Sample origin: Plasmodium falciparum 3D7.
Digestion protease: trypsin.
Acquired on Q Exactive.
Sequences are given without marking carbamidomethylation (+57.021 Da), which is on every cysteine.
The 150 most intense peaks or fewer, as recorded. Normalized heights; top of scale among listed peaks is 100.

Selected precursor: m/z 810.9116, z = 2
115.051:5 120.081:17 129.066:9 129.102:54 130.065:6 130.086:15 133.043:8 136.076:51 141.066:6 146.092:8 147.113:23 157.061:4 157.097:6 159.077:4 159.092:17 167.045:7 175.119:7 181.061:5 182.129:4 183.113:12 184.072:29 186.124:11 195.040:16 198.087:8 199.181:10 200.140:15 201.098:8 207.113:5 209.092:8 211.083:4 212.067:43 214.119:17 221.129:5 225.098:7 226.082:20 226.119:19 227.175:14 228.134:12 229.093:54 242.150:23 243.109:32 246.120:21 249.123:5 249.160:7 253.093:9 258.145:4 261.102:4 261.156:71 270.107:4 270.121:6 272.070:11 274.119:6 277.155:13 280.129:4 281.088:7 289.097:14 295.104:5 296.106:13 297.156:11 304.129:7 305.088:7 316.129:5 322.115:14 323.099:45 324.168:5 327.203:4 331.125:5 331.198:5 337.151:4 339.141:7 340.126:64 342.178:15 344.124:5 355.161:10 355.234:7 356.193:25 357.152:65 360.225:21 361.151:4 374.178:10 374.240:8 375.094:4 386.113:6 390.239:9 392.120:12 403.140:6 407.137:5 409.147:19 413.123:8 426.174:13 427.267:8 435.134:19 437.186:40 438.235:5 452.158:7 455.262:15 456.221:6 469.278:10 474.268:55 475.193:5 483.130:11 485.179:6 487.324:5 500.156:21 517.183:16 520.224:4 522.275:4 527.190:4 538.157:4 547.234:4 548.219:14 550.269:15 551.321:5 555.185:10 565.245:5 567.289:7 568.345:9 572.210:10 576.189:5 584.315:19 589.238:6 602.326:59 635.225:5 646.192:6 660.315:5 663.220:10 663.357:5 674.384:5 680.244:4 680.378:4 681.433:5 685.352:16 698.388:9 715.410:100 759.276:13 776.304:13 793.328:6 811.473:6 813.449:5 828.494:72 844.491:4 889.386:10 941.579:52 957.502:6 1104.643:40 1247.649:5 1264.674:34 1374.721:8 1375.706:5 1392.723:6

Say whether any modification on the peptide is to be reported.
No modification to report.

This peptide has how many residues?
Peptide length = 13 residues.

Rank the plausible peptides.
NNQCYLIIQNVNK
Probability: 99%

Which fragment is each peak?
129.102 [y1-H2O], 130.086 [y1-NH3], 133.043 [imm(C(cam))], 136.076 [imm(Y)], 147.113 [y1], 186.124 [int(NV-CO)], 199.181 [int(LI-CO)], 201.098 [a2], 211.083 [b2-H2O], 212.067 [b2-NH3], 214.119 [int(NV)], 227.175 [int(LI)], 229.093 [b2], 242.150 [int(IQ)], 243.109 [int(NQ)], 249.160 [int(YL-CO)], 261.102 [int(QC-CO)], 261.156 [y2], 277.155 [int(YL)], 289.097 [int(QC)], 339.141 [b3-H2O], 340.126 [b3-NH3], 342.178 [int(QNV)], 355.234 [int(IIQ)], 356.193 [int(IQN)], 357.152 [b3], 360.225 [y3], 390.239 [int(YLI)], 403.140 [int(NQC)], 437.186 [int(CYL)], 452.158 [int(QCY)], 455.262 [int(IQNV)], 456.221 [int(QNVN)], 469.278 [int(IIQN)], 474.268 [y4], 500.156 [b4-NH3], 517.183 [b4], 550.269 [int(CYLI)], 565.245 [int(QCYL)], 602.326 [y5], 663.220 [b5-NH3], 680.244 [b5], 698.388 [y6-NH3], 715.410 [y6], 776.304 [b6-NH3], 793.328 [b6], 828.494 [y7], 889.386 [b7-NH3], 941.579 [y8], 1104.643 [y9], 1247.649 [y10-NH3], 1264.674 [y10], 1375.706 [y11-NH3], 1392.723 [y11]

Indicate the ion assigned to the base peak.
The peak at m/z 715.410 belongs to y6, i.e. the last 6 residues (IQNVNK), charge 1+.

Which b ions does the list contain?
b2, b3, b4, b5 and b6.